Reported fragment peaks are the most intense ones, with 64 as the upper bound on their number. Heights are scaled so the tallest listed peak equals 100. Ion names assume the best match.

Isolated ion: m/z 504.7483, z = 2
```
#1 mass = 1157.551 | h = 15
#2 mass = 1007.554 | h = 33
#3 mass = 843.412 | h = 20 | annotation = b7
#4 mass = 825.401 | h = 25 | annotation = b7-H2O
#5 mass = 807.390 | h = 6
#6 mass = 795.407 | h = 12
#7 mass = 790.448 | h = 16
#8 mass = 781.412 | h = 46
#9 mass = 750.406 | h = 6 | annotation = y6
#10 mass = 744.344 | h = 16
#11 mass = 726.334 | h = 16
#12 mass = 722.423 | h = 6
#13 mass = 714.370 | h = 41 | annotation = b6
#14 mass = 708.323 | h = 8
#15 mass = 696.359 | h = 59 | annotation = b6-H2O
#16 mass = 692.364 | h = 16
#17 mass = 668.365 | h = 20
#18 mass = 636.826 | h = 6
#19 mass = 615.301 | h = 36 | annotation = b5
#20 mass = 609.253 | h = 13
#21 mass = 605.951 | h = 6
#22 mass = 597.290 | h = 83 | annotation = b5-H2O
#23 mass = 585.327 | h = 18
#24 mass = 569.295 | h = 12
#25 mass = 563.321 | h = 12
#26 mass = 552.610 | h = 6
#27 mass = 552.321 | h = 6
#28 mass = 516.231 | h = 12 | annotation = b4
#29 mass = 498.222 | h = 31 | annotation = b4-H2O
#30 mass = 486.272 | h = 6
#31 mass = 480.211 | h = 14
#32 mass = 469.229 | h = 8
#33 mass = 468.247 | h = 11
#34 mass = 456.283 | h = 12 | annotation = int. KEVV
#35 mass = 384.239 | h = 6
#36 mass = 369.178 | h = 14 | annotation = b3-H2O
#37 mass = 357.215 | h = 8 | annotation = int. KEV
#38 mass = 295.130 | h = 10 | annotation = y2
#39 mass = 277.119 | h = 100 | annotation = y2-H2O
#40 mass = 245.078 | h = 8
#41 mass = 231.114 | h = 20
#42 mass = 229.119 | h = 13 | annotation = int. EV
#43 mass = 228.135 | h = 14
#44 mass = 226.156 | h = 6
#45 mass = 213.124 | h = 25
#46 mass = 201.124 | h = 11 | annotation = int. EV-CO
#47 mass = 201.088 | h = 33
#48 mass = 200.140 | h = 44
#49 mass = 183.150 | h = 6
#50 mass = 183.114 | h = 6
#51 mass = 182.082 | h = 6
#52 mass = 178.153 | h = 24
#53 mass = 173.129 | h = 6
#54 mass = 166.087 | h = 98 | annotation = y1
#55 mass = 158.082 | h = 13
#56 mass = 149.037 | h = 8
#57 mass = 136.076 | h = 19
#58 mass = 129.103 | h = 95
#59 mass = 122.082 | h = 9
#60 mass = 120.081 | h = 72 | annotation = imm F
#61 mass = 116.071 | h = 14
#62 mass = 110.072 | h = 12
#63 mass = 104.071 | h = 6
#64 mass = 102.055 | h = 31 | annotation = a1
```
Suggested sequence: EEKEVVEF (99%)
Molecular formula: C45H69N9O17 | Bond coverage: 5 of 7 | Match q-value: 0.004 | From protein: Envoplakin (EVPL, Q92817) | Position in protein: 955-962 | Organism: Homo sapiens | Neutral mass: 1007.482 Da | Residues the ladder does not order: K3-E4

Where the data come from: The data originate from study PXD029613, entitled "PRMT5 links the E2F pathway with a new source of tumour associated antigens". Taxon: Homo sapiens. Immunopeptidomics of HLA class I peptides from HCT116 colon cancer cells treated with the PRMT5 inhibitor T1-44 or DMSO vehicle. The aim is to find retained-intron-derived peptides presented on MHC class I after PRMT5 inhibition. Experimental condition: strain: HCT116; material: colon cancer cells. Note that the peptides were measured with no protease digestion. Instrument used: Orbitrap Fusion Lumos.